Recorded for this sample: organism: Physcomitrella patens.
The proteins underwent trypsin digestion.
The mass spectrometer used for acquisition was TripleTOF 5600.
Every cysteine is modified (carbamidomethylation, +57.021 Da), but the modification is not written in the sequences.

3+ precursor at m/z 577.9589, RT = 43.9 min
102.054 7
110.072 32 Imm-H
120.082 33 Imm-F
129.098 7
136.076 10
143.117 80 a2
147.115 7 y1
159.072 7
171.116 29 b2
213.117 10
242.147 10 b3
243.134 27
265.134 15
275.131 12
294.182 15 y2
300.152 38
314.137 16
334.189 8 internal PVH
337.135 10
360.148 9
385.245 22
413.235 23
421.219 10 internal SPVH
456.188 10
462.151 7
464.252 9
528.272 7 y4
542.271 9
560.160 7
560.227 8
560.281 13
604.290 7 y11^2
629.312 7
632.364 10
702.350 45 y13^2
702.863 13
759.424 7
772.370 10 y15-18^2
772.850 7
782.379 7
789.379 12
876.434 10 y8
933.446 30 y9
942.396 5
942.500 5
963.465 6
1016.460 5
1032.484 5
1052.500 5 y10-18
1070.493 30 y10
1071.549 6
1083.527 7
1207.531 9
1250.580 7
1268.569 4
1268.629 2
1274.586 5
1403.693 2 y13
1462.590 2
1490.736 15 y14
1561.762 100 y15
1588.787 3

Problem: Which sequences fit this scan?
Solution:
1. GIASPVHHGGGFSSFFK 99%